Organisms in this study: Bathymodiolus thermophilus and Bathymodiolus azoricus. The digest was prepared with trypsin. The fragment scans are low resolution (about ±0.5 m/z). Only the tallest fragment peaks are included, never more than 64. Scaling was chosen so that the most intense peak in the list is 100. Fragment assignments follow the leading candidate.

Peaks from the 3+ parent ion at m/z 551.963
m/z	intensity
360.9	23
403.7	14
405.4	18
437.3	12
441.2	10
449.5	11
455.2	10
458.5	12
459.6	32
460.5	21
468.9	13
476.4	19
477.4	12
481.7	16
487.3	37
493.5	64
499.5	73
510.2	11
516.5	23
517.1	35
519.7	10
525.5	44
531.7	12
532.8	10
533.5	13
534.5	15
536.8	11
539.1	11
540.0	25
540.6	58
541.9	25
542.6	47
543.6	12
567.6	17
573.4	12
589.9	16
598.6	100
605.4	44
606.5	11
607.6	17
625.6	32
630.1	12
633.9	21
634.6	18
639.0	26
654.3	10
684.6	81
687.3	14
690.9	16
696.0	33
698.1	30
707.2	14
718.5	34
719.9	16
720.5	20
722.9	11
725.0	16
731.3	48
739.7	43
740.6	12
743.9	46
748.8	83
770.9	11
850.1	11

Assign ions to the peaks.
y(3) +MVR = 405.4 | y(4) +A = 476.4 | y(5) +E = 605.4 | y(6) +L = 718.5 | y(10)++ = 598.6 | y(11)++ +A = 633.9 | y(12)++ +T = 684.6 | y(13)++ +Q = 748.8 | y(13)+++ = 499.5 | b(9)++ = 468.9 | b(10)++ +L = 525.5 | b(12)++ +EA = 625.6 | b(13)++ +M = 690.9 | y(5) isotope = 606.5

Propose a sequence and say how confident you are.
SAQTALNHILEAMVR
ID confidence: firm, 99%